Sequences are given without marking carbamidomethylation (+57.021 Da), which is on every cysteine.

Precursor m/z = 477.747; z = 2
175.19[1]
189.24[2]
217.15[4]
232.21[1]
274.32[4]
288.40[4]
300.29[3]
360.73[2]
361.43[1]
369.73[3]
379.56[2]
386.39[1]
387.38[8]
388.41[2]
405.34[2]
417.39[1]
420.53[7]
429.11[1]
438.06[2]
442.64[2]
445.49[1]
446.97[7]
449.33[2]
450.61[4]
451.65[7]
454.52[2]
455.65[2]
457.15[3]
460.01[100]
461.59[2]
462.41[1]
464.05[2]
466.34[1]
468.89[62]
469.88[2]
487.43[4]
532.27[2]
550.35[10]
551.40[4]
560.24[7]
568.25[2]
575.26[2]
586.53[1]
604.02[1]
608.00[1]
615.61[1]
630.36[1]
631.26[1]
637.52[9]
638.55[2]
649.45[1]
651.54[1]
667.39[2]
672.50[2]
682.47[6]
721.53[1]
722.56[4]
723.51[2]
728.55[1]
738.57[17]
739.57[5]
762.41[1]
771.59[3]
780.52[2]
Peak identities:
y2 +LR	288.40
y3 +V	387.38
y5 +SY	637.52
y6 +T	738.57
y7 2+ +T	420.53
b2 +N(+0.98)T	217.15
b4 +TS	405.34
b5 +Y	568.25
b3-H2O	300.29
a2	189.24
y4 or b5-H2O	550.35
precursor-H2O 2+	468.89
y3 isotope	388.41
y5 isotope	638.55
y6 isotope	739.57
First choice: N(+0.98)TTSYVLR
Estimated confidence: 98%
Matched intensity: 40%
Protein: Tenascin (TNC, P24821)
Location: 1034-1041
Protein's organism: Homo sapiens
Measured neutral mass: 953.479 Da
Order not shown by the fragments: L7-R8

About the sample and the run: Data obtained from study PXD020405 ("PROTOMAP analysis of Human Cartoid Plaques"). Sample from Homo sapiens. Digest: trypsin. Peptide fragmentation: CID. Fragment m/z values are accurate only to about 0.5.